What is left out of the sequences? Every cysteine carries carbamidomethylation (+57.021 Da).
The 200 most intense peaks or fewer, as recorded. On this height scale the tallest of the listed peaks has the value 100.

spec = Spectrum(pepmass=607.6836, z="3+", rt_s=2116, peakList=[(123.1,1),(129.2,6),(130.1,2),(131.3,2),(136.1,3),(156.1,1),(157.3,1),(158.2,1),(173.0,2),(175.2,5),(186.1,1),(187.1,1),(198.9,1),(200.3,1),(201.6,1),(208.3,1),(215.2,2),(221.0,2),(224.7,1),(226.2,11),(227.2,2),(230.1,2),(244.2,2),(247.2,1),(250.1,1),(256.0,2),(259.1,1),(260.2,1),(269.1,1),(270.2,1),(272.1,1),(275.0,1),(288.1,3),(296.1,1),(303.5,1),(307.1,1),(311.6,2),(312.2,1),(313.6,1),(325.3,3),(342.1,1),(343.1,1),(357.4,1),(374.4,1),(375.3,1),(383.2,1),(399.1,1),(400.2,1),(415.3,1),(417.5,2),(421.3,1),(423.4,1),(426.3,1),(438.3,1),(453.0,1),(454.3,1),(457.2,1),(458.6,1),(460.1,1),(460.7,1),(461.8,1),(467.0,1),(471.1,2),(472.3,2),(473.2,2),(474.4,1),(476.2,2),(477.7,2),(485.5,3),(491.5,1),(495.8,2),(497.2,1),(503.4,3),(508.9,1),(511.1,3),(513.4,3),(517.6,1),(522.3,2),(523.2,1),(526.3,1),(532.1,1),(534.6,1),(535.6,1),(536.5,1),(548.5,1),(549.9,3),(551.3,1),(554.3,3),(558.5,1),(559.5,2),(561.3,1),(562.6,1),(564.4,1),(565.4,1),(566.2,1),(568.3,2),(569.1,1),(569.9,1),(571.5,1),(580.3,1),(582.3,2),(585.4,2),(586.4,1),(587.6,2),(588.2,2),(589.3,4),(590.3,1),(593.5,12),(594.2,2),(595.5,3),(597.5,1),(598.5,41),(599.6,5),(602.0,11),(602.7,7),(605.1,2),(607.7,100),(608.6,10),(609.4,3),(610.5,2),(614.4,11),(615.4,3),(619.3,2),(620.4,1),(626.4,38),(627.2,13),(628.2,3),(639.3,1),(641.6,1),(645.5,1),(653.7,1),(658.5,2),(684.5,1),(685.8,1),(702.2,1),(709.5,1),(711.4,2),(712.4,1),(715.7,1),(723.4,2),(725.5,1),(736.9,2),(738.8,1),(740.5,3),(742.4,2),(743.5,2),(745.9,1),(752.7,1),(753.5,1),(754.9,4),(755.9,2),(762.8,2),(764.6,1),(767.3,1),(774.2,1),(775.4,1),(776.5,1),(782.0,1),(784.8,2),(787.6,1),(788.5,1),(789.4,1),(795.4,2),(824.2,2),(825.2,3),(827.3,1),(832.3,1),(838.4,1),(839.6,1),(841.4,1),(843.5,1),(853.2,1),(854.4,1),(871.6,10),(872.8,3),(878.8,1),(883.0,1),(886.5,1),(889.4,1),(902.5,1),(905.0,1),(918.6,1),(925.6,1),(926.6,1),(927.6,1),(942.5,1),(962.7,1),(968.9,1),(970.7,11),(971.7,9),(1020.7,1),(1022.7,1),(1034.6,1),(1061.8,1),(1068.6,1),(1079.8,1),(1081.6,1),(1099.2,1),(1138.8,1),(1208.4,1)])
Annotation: 175.2 = y1 +R, 614.4 = y5, 742.4 = y6 +Q, 871.6 = y7 +E, 970.7 = y8 +V, 598.5 = y10²⁺ +PK, 136.1 = b2²⁺ +RI, 626.4 = b6, 723.4 = b7 +P, 1079.8 = b10 +KVE, 589.3 = y10-H2O²⁺, 129.2 = a1, 602.0 = precursor-H2O³⁺, 615.4 = y5 iso1, 627.2 = b6 iso1, 971.7 = y8 iso1
Shortlist:
* RIAVADPKVEQPTLQR 0.99
Mods: none; Intensity explained: 31%; Backbone bonds with an ion: 8 of 15; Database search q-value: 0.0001

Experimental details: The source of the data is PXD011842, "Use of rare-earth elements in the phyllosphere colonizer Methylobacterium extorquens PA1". The analysed material came from Methylorubrum extorquens PA1. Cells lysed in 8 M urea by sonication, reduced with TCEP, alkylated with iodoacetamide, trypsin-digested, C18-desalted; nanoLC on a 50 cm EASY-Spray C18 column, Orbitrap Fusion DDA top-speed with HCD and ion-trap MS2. Digestion was done with trypsin. MS instrument: Orbitrap Fusion | fragmentation: HCD. Fragment m/z values are accurate only to about 0.5.